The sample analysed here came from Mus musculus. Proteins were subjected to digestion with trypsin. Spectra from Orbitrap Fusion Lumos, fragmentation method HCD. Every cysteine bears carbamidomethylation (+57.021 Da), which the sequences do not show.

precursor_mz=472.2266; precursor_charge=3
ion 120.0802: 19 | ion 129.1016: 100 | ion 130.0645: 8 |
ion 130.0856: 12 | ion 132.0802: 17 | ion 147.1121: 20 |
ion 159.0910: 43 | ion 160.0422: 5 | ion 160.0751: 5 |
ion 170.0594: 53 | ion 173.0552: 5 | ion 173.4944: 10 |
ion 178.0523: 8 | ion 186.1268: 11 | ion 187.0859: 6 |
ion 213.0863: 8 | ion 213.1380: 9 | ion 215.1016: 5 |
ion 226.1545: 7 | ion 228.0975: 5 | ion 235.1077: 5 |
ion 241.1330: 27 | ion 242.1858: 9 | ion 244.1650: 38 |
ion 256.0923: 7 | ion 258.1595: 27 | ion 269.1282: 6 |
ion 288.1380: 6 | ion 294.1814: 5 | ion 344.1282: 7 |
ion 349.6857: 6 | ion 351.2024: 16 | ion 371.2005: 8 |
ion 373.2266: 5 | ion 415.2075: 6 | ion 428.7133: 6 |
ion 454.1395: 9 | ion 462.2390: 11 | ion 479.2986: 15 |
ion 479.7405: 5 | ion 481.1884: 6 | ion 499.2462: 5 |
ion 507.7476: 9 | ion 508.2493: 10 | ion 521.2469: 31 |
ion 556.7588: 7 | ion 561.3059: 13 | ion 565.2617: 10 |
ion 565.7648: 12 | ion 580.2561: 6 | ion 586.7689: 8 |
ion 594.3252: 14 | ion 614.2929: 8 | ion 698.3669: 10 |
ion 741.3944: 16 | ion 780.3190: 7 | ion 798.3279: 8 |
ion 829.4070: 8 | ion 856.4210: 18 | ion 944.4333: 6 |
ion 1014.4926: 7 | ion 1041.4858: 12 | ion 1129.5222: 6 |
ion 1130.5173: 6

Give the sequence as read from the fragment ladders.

The precursor at m/z 472.2266 with charge 3+ has a neutral mass of 1413.658 Da.

For the y series, read from the C-terminus and start from water plus a proton (19.018):
y1 147.1121: +128.0943 = K
y2 294.1814: +147.0693 = F
y3 351.2024: +57.0210 = G
y4 479.2986: +128.0962 = K
y5 594.3252: +115.0266 = D
y6 741.3944: +147.0692 = F
y7 856.4210: +115.0266 = D
y9 1014.4926: +158.0716 = a gap that could be A + S, or G + T
y10 1129.5222: +115.0296 = D
Subtracting the last y ion from MH+: 285.14 = a gap that could be E + R, or V + W

From these steps alone: (285.14 Da)D(158.0716 Da)DFDKGFK.

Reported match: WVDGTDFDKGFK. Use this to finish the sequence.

WV weighs 285.148, for the gap of 285.14.
GT weighs 158.069, for the gap of 158.0716.
Total: 1413.656 Da calculated, 1413.658 Da from the precursor.

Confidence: 99%
Matched peaks: 129.1016 [y1-H2O]; 159.0910 [imm(W)]; 258.1595 [a2]; 147.1121 [y1]; 120.0802 [imm(F)]; 856.4210 [y7]; 741.3944 [y6]; 351.2024 [y3]; 479.2986 [y4]; 594.3252 [y5]; 130.0856 [y1-NH3]; 565.7648 [y10++ 13C]; 565.2617 [y10++]; 508.2493 [y9++ 13C]; 507.7476 [y9++]; 371.2005 [y6++]; 1014.4926 [y9]; 1130.5173 [y10 13C]; 1129.5222 [y10]; 428.7133 [y7++]; 294.1814 [y2]
Looks chimeric with: LKMPDMHVSMPK, 3+, precursor 471.91. Ions: 242.1858 [b2]; 244.1650 [y2]; 373.2266 [b3]; 462.2390 [y4]; 561.3059 [y5]; 698.3669 [y6]; 829.4070 [y7]; 944.4333 [y8]; 1041.4858 [y9]